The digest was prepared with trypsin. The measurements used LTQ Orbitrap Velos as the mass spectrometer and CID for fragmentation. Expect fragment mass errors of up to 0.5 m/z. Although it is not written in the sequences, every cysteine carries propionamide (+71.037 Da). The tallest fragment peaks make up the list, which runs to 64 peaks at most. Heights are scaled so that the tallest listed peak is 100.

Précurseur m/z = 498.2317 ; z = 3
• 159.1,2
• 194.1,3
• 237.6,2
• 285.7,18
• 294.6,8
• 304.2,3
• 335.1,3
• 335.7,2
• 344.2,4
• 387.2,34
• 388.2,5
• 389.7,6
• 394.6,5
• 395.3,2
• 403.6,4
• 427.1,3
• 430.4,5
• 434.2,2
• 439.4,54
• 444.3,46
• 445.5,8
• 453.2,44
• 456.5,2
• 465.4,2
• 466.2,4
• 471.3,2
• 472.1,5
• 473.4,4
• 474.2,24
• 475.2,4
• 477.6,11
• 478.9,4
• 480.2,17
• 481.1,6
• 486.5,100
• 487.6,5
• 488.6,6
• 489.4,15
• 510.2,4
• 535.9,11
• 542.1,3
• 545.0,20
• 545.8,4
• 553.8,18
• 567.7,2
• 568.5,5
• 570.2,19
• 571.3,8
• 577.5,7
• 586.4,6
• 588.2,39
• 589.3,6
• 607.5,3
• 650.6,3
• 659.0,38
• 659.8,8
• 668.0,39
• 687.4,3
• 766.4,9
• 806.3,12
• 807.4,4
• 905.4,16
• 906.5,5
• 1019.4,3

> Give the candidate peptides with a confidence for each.
1. GTYAHEFVNSPDR - very high, 99%

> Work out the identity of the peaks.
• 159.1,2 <b2>
• 194.1,3 <y3²⁺>
• 237.6,2 <y4²⁺>
• 285.7,18 <unknown>
• 294.6,8 <y5²⁺>
• 304.2,3 <b3-H2O>
• 335.1,3 <unknown>
• 335.7,2 <unknown>
• 344.2,4 <y6²⁺>
• 387.2,34 <y3>
• 388.2,5 <y3 13C>
• 389.7,6 <unknown>
• 394.6,5 <unknown>
• 395.3,2 <unknown>
• 403.6,4 <unknown>
• 427.1,3 <unknown>
• 430.4,5 <unknown>
• 434.2,2 <unknown>
• 439.4,54 <unknown>
• 444.3,46 <b8-H2O²⁺>
• 445.5,8 <unknown>
• 453.2,44 <b8²⁺>
• 456.5,2 <unknown>
• 465.4,2 <unknown>
• 466.2,4 <unknown>
• 471.3,2 <unknown>
• 472.1,5 <unknown>
• 473.4,4 <unknown>
• 474.2,24 <y4>
• 475.2,4 <y4 13C>
• 477.6,11 <unknown>
• 478.9,4 <unknown>
• 480.2,17 <unknown>
• 481.1,6 <unknown>
• 486.5,100 <unknown>
• 487.6,5 <unknown>
• 488.6,6 <unknown>
• 489.4,15 <unknown>
• 510.2,4 <b9²⁺>
• 535.9,11 <unknown>
• 542.1,3 <unknown>
• 545.0,20 <b10-H2O²⁺>
• 545.8,4 <unknown>
• 553.8,18 <b10²⁺>
• 567.7,2 <unknown>
• 568.5,5 <unknown>
• 570.2,19 <y5-H2O>
• 571.3,8 <unknown>
• 577.5,7 <unknown>
• 586.4,6 <y10²⁺>
• 588.2,39 <y5>
• 589.3,6 <y5 13C>
• 607.5,3 <unknown>
• 650.6,3 <unknown>
• 659.0,38 <unknown>
• 659.8,8 <unknown>
• 668.0,39 <y11²⁺>
• 687.4,3 <y6>
• 766.4,9 <unknown>
• 806.3,12 <b7>
• 807.4,4 <b7 13C>
• 905.4,16 <b8>
• 906.5,5 <b8 13C>
• 1019.4,3 <b9>

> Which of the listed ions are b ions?
b2, b7, b8, b9 and b10.

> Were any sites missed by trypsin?
No site was missed.

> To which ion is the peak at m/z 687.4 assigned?
You are looking at y6 at m/z 687.4, which corresponds to the last 6 residues (VNSPDR), charge 1+.